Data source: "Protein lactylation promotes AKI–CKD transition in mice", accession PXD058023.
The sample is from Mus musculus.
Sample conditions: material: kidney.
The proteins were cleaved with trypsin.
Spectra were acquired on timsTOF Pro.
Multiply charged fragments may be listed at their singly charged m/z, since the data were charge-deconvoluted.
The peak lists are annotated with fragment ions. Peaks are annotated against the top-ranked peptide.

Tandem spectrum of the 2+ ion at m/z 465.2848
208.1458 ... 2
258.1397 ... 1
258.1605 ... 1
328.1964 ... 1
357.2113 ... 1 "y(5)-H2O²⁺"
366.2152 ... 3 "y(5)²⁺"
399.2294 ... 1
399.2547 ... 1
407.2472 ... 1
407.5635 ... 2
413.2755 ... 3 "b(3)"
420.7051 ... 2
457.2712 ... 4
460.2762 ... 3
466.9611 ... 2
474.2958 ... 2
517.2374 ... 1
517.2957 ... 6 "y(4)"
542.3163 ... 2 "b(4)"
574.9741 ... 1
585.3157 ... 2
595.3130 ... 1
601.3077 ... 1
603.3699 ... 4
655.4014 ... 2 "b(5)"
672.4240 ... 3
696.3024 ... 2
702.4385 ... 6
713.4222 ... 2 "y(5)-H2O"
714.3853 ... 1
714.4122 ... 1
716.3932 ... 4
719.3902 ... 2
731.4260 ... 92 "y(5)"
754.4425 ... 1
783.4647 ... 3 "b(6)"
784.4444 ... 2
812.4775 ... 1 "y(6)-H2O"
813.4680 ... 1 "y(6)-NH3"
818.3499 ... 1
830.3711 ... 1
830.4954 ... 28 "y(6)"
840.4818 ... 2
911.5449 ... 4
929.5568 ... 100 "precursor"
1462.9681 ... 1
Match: VVK[hydroxyisobutyryl]ELQK 90%
Modifications: hydroxyisobutyrylation on K3
Elemental formula: C42H76N10O13
Share of listed intensity explained: 80%
Bond coverage: 6 of 6
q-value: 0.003
From protein: Malonyl-CoA decarboxylase, mitochondrial (Mlycd, Q99J39)
Protein's organism: Mus musculus
Observed mass: 928.555 Da